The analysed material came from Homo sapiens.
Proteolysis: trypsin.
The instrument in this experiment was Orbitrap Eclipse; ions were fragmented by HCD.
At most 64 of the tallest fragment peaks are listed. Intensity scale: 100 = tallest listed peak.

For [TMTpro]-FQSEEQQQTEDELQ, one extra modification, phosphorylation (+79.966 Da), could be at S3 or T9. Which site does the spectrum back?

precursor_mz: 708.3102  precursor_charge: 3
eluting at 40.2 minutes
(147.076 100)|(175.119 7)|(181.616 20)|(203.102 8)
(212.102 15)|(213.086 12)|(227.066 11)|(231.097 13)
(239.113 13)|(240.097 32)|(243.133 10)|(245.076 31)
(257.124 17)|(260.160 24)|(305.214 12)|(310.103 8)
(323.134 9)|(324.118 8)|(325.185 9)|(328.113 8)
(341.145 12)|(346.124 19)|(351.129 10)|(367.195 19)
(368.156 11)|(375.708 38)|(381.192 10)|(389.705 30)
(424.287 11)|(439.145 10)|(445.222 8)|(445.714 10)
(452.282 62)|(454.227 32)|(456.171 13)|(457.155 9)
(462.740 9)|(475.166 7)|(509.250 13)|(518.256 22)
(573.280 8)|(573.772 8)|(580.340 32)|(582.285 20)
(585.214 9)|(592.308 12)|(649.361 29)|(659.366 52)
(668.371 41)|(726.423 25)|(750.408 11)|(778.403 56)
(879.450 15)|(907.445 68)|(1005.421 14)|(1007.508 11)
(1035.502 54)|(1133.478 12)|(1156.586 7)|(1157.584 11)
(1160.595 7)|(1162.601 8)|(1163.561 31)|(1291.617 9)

The location is S3: [TMTpro]-FQS[Phospho]EEQQQTEDELQ. S3 fits b5 at 1005.421 and b6 at 1133.478; the alternative, T9, fails to.

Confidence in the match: near certain
Fragment annotation:
147.076 → y1
203.102 → int. TE-28
213.086 → int. TE-18
227.066 → int. ED-18
231.097 → int. TE
243.133 → y2-17
245.076 → int. ED
257.124 → int. QQ
260.160 → y2
305.214 → whole tag
328.113 → int. TED-18
346.124 → int. TED
424.287 → a1
452.282 → b1
475.166 → int. TEDE
580.340 → b2
649.361 → b3-98
778.403 → b4-98
907.445 → b5-98
1005.421 → b5
1035.502 → b6-98
1133.478 → b6
1163.561 → b7-98
1291.617 → b8-98